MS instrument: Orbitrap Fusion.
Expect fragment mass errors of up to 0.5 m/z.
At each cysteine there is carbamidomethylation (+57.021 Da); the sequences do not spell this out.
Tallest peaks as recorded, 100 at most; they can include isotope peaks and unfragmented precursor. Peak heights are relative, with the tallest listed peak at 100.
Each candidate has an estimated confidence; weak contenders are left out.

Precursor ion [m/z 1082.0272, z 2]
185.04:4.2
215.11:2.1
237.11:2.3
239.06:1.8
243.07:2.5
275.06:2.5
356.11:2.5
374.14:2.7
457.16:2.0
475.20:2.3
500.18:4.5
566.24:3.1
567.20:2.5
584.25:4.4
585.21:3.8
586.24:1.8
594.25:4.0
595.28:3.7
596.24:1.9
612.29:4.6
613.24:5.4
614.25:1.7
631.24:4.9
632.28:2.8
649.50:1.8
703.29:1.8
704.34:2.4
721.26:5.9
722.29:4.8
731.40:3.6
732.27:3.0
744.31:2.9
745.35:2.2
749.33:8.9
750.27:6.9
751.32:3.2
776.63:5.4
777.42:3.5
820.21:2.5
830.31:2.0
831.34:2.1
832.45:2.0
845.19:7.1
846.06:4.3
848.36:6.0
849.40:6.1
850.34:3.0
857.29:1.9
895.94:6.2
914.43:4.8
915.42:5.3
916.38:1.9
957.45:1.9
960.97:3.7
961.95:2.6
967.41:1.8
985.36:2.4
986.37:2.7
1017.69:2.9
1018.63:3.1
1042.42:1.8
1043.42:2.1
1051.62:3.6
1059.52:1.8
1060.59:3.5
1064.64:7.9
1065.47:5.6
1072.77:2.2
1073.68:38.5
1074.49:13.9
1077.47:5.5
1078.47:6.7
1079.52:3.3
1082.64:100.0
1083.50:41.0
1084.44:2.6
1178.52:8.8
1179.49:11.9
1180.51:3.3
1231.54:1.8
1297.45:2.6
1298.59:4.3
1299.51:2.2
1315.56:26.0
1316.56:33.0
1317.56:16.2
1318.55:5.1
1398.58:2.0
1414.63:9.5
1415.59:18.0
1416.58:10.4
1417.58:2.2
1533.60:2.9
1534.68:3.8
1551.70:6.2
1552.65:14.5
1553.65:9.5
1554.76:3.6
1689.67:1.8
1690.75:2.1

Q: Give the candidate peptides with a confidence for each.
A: ELMTHHVHTYGLIMGGSNR(+10)
Est. probability: 99%

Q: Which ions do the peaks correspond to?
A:
m/z 185.04: y(1)
m/z 215.11: a(2)
m/z 243.07: b(2)
m/z 356.11: b(3)-H2O
m/z 374.14: b(3)
m/z 457.16: b(4)-H2O
m/z 475.20: b(4)
m/z 500.18: y(5)
m/z 584.25: a(5)
m/z 594.25: b(5)-H2O
m/z 612.29: b(5)
m/z 613.24: y(6)-H2O
m/z 631.24: y(6)
m/z 721.26: a(6)
m/z 731.40: b(6)-H2O
m/z 744.31: y(7)
m/z 749.33: b(6)
m/z 776.63: y(14)++
m/z 830.31: b(7)-H2O
m/z 831.34: b(7)-NH3
m/z 845.19: y(15)++
m/z 848.36: b(7)
m/z 857.29: y(8)
m/z 914.43: y(9)
m/z 957.45: a(8)
m/z 960.97: y(17)++
m/z 967.41: b(8)-H2O
m/z 985.36: b(8)
m/z 1017.69: y(18)++
m/z 1059.52: y(10)-H2O
m/z 1077.47: y(10)
m/z 1178.52: y(11)
m/z 1231.54: b(10)-H2O
m/z 1298.59: y(12)-NH3
m/z 1299.51: y(12)-NH3 iso1
m/z 1315.56: y(12)
m/z 1414.63: y(13)
m/z 1534.68: y(14)-NH3
m/z 1551.70: y(14)

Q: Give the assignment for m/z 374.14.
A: The annotation at m/z 374.14 is b(3), which stands for the first 3 residues (ELM), charge 1+.

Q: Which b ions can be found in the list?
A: b2, b3, b4, b5, b6, b7 and b8.